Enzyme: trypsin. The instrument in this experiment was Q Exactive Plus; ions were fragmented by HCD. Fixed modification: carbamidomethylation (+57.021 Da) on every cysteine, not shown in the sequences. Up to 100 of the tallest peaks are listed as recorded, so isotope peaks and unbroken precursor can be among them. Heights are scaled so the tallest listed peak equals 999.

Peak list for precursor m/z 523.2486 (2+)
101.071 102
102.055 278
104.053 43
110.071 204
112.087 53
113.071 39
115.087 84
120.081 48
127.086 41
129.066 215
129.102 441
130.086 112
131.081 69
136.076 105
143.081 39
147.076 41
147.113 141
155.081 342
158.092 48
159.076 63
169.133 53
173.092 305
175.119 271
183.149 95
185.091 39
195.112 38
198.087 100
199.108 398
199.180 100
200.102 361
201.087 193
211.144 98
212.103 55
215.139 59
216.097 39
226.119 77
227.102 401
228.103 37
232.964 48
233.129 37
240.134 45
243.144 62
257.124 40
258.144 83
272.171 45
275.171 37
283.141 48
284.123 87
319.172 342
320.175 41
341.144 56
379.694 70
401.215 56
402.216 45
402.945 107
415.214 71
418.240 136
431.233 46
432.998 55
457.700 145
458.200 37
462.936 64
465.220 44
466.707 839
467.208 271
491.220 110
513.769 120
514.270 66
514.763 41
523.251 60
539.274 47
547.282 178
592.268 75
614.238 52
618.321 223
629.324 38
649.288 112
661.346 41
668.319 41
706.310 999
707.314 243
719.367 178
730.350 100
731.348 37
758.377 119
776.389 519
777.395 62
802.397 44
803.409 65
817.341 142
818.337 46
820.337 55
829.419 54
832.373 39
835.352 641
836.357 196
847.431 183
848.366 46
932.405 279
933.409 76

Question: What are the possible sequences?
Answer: IPEGGTGDSGR
Match confidence: 99%
Close rivals: none found

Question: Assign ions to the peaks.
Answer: 175.119 -> y1 | 319.172 -> y3 | 491.220 -> y5 | 592.268 -> y6 | 649.288 -> y7 | 706.310 -> y8 | 835.352 -> y9 | 932.405 -> y10 | 466.707 -> y10++ | 211.144 -> b2 | 158.092 -> y1-NH3 | 817.341 -> y9-H2O | 457.700 -> y10-H2O++ | 183.149 -> a2 | 523.251 -> parent++ | 198.087 -> int. GGT-H2O | 216.097 -> int. GGT | 284.123 -> int. PEG | 341.144 -> int. PEGG | 102.055 -> imm E | 112.087 -> imm R-NH3 | 320.175 -> y3 iso1 | 458.200 -> y10-H2O++ iso1 | 467.208 -> y10++ iso1 | 707.314 -> y8 iso1 | 836.357 -> y9 iso1 | 933.409 -> y10 iso1
Likely also present: AGAAGTAEATAR, charge 2, m/z 523.76; its peaks: 129.066 -> b2 | 200.102 -> b3 | 418.240 -> y4 | 547.282 -> y5 | 618.321 -> y6 | 719.367 -> y7 | 776.389 -> y8 | 847.431 -> y9